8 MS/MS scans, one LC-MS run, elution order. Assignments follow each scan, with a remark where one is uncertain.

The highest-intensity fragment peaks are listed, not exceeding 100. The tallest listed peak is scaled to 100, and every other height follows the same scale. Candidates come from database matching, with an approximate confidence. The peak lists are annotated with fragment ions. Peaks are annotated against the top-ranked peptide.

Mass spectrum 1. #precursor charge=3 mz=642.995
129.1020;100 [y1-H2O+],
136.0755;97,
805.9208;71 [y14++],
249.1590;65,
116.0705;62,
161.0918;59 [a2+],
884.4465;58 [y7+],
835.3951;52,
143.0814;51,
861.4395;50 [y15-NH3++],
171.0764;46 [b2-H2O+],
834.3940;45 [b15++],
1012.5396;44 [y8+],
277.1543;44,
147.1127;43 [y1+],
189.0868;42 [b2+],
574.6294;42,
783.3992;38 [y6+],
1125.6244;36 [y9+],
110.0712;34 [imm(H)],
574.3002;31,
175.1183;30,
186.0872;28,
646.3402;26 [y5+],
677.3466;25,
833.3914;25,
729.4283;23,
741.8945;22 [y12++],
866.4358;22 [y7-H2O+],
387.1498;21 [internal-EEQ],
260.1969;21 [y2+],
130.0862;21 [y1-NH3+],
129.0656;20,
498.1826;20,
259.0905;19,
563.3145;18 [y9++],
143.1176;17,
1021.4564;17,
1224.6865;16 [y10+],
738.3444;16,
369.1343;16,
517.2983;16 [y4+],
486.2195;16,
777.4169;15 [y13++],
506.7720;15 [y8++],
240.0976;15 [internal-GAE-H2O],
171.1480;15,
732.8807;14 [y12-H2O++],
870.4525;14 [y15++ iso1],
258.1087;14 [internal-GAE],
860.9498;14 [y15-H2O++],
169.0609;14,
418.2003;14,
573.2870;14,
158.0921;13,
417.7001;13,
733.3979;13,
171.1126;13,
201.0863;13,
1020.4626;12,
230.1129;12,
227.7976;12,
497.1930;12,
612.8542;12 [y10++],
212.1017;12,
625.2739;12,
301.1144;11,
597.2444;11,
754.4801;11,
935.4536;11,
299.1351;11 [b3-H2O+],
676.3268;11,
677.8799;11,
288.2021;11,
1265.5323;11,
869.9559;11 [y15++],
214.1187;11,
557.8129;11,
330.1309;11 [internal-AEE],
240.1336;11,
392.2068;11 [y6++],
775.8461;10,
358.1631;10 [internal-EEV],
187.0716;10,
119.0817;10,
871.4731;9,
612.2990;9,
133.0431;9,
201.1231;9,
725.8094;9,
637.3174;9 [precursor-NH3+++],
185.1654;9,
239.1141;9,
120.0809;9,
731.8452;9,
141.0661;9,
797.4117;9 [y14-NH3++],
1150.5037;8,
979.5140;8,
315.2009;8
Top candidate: STQGAEEVLKTHEEQLK (high)
Calculated monoisotopic mass: 1925.9694 Da
Share of listed intensity explained: 47%

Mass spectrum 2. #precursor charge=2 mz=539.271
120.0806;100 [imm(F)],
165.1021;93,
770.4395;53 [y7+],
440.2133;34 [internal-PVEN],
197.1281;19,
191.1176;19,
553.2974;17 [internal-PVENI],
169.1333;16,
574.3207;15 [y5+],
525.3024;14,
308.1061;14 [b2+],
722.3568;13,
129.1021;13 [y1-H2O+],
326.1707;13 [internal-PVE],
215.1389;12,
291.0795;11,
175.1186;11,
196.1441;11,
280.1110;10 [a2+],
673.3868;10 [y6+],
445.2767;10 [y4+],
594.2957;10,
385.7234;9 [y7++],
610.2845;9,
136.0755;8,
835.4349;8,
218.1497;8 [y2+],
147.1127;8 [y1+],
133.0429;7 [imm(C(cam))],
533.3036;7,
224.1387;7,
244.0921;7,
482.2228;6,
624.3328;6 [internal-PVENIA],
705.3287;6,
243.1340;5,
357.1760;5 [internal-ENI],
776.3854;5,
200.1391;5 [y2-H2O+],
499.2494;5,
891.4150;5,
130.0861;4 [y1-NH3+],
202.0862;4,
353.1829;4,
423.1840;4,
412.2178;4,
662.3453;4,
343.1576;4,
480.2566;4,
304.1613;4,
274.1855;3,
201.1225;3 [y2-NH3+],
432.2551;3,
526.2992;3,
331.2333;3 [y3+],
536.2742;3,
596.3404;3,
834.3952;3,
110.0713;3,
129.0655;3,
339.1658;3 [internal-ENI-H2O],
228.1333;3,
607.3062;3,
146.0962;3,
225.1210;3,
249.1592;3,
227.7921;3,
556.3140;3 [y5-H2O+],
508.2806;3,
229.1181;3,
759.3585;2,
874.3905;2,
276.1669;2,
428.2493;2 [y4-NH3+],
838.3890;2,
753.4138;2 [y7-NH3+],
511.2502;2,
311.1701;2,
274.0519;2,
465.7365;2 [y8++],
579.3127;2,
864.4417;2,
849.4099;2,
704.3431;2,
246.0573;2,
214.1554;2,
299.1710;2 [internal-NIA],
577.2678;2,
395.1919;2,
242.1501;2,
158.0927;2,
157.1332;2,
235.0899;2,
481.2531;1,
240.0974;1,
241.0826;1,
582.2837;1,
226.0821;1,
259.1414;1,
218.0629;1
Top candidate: FC(cam)PVENIAK (high)
Calculated monoisotopic mass: 1076.5325 Da
Share of listed intensity explained: 46%

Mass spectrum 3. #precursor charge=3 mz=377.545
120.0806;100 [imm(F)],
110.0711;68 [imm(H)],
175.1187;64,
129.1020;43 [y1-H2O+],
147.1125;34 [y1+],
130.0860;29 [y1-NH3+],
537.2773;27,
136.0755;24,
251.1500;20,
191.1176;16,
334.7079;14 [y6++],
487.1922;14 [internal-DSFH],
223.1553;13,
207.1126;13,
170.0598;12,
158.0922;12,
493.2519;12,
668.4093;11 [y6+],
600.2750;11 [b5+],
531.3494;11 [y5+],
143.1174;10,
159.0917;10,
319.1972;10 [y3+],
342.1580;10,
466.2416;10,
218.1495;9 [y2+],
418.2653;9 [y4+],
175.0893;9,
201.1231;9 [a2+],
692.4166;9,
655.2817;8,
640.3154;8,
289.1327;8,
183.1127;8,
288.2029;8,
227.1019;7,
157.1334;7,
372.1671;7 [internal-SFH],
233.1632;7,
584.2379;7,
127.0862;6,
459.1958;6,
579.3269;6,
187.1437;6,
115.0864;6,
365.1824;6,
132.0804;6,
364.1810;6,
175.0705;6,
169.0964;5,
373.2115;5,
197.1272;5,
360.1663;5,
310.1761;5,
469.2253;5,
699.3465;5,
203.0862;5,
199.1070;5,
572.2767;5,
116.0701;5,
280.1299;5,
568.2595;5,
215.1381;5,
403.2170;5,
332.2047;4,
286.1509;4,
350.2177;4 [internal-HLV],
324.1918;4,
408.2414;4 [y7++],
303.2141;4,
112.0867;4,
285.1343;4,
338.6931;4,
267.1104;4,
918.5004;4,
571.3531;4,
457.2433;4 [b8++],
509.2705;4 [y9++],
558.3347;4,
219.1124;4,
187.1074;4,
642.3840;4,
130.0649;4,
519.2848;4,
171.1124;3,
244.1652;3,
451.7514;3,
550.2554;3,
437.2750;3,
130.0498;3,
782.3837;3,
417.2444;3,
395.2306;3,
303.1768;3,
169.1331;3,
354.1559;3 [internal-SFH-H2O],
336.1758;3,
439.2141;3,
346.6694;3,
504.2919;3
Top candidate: LDSFHLVTAK (high)
Calculated monoisotopic mass: 1129.6132 Da
Share of listed intensity explained: 41%

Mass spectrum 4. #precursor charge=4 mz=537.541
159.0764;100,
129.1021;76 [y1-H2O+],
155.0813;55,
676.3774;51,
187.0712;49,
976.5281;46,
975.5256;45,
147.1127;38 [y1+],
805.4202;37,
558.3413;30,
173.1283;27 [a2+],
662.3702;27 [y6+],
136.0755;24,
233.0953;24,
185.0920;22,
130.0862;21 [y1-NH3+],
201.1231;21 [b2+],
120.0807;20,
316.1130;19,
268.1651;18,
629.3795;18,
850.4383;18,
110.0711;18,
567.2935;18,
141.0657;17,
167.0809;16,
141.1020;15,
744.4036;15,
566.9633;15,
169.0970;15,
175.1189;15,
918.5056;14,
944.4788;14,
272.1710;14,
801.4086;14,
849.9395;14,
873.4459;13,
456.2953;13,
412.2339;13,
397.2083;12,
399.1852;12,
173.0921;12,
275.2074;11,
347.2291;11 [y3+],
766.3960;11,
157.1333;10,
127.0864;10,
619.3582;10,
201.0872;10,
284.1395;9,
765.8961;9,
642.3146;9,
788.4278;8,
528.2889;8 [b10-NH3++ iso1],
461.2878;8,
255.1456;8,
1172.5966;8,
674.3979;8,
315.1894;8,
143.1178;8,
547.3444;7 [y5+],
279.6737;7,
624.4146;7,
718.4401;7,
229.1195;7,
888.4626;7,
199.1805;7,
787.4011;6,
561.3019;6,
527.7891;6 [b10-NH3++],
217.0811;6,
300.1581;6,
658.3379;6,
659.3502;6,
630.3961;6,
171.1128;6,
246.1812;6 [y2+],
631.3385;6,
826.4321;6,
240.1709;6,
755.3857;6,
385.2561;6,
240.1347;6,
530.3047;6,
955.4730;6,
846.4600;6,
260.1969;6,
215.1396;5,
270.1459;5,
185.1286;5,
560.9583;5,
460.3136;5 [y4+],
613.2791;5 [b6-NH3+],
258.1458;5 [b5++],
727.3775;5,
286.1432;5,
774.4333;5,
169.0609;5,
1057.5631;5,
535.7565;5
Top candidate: SIKADDKLISEEGVDSLTVK (fairly high)
Calculated monoisotopic mass: 2146.1369 Da
Share of listed intensity explained: 18%

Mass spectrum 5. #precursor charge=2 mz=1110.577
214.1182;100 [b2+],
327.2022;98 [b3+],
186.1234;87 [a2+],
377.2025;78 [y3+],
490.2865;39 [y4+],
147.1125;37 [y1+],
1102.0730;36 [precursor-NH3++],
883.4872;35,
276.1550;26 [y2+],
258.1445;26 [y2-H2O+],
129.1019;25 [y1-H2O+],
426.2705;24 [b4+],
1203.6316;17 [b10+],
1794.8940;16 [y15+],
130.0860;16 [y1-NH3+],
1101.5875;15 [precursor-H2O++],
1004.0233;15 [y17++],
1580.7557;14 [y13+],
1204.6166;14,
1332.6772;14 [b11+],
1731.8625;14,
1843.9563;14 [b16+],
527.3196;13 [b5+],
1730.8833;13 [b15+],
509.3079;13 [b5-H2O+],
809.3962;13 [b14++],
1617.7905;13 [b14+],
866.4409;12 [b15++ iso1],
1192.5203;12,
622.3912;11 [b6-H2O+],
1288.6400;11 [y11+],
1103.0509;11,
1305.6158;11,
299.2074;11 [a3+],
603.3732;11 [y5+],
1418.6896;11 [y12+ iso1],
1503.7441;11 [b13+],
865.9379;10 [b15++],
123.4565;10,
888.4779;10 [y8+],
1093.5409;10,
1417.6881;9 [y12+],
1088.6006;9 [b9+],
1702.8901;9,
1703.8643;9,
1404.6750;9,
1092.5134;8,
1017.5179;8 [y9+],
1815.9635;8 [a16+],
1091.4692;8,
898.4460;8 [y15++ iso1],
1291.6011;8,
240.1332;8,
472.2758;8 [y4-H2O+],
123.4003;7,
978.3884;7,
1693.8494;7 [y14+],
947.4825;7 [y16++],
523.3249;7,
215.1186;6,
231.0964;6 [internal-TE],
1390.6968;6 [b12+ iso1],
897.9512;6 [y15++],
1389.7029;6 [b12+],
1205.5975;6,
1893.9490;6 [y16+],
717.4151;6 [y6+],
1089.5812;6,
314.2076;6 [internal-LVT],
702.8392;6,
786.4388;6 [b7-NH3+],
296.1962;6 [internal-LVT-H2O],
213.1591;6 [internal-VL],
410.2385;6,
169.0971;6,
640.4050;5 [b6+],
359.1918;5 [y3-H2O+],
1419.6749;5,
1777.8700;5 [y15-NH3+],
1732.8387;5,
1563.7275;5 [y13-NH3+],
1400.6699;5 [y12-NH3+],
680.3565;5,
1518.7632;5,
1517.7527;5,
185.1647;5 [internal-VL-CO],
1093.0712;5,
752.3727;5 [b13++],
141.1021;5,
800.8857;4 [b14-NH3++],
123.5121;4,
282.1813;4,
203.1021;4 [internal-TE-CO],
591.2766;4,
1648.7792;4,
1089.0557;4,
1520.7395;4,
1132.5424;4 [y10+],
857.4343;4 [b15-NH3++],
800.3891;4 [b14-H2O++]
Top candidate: NVLVTLYERDEGNNLLTEK (high)
Calculated monoisotopic mass: 2219.1434 Da
Share of listed intensity explained: 78%

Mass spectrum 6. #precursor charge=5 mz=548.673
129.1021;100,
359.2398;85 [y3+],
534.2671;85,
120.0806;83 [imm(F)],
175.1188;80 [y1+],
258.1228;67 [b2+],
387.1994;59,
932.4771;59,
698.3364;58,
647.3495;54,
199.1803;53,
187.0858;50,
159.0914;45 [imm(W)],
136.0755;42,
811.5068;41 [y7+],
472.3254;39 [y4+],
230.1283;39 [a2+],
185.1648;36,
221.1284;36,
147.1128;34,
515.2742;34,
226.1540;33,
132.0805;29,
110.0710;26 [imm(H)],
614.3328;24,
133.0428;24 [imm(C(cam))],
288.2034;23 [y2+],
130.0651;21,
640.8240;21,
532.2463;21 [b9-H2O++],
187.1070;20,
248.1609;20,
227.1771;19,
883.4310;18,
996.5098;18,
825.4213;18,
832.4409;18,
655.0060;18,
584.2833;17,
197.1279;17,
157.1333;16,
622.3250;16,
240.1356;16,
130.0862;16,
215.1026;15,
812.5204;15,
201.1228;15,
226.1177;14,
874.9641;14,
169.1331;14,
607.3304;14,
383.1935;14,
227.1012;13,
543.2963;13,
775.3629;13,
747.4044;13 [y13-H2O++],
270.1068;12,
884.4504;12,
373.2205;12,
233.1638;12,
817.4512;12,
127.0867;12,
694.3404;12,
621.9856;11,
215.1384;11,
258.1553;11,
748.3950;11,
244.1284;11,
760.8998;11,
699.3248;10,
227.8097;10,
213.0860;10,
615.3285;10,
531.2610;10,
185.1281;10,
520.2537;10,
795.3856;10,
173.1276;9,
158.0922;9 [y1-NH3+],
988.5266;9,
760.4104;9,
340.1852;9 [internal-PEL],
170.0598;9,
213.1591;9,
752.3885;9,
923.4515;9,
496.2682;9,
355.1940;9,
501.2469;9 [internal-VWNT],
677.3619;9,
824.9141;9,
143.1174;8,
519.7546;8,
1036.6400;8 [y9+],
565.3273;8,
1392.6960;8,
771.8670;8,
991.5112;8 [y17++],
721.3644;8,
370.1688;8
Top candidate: AWVWNTHADFADEC(cam)PKPELLAIR (fairly high)
Calculated monoisotopic mass: 2738.3275 Da
Share of listed intensity explained: 28%

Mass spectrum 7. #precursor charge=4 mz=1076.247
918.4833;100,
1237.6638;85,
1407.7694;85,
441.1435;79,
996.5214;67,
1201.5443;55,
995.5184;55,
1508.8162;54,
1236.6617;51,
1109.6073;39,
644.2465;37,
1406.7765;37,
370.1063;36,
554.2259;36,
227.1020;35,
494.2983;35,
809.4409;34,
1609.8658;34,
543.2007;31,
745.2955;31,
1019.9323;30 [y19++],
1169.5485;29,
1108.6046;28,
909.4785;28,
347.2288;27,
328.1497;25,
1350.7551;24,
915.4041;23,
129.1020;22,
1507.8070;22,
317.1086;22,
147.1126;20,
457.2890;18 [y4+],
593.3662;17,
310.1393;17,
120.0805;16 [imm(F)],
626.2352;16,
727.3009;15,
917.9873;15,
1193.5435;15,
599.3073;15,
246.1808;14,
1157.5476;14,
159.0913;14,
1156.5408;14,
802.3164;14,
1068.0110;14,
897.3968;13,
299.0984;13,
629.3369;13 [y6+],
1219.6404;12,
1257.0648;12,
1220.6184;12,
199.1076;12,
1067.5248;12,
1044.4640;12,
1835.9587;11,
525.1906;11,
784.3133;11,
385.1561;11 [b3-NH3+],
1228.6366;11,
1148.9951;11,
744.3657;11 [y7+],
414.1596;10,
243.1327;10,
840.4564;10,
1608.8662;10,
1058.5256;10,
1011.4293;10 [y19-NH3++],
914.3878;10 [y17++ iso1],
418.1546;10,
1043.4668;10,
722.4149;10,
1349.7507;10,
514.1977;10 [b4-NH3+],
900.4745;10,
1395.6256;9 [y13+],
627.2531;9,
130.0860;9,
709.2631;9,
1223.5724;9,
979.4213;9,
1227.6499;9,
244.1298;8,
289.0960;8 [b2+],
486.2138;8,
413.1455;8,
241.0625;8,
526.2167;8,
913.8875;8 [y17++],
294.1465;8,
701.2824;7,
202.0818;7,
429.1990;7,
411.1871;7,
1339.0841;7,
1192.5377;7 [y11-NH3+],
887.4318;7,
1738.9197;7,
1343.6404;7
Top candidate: QC(cam)IELEQQFDFLKDLVASVPDMQGDGEDNHVDGDKGPR (low)
Probable co-eluting peptide: GGSDPETTGIQIWSEVFTVK, 2+, precursor 1076.03. Ions: y1+ 147.1126; b3+ 202.0818; y2+ 246.1808; b4+ 317.1086; y3+ 347.2288; b5+ 414.1596; y4+ 494.2983; b6+ 543.2007; y5+ 593.3662; b8+ 745.2955; b9+ 802.3164; y7+ 809.4409; b10+ 915.4041; y8+ 995.5184; b11+ 1043.4668; y9+ 1108.6046; y10+ 1236.6617; y11+ 1349.7507; y12+ 1406.7765; y13+ 1507.8070; y14+ 1608.8662

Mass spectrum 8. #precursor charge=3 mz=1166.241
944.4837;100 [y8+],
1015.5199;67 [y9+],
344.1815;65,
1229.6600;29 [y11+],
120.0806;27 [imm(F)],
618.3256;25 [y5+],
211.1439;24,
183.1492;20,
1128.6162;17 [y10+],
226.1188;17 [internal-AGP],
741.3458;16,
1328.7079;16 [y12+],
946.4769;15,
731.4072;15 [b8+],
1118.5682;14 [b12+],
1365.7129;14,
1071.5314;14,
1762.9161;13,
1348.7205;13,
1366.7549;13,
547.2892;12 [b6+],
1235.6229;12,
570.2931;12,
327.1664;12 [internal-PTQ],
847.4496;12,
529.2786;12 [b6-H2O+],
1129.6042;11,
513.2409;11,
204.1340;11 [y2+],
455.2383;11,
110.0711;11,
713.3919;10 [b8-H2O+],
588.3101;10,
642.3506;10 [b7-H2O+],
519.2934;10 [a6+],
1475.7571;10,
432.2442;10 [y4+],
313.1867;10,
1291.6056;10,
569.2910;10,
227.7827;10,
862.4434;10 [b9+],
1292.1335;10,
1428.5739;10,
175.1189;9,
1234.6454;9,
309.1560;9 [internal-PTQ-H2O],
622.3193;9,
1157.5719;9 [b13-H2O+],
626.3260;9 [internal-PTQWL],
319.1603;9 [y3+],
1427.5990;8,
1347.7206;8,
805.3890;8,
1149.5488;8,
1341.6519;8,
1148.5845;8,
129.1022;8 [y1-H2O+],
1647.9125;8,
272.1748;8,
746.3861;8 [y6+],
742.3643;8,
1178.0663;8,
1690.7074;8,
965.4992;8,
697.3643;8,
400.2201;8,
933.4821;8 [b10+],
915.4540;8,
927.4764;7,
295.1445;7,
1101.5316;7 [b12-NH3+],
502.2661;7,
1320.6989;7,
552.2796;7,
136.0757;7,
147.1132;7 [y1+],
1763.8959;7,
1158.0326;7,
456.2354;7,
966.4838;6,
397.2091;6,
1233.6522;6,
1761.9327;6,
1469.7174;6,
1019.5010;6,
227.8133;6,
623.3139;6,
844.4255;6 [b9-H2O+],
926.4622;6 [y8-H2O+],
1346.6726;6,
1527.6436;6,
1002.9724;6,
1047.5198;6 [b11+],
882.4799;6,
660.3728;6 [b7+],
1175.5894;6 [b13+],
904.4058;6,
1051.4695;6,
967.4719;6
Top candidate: FTGAGILAMANAGPDTNGSQFFVTLAPTQWLDGK (high)
Calculated monoisotopic mass: 3495.7133 Da
Share of listed intensity explained: 44%
Probable co-eluting peptide: ALQLLDEVLHTMPIADPQPLD, 2+, precursor 1165.11. Ions: b3+ 313.1867; y3+ 344.1815; y5+ 569.2910; y9+ 965.4992

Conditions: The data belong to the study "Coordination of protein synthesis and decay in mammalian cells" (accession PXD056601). The material is from Mus musculus. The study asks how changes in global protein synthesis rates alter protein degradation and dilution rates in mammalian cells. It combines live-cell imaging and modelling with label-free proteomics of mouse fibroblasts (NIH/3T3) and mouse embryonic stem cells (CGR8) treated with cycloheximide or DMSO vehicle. FASP digestion (TCEP reduction, iodoacetamide alkylation, trypsin/LysC), C18 StageTip desalting; nanoLC on 50 cm C18 column, 150 min gradient, Orbitrap Exploris 480, data-dependent HCD acquisition, label-free quantification. The proteins underwent trypsin digestion. Precursors were fragmented using HCD; instrument: Orbitrap Exploris 480.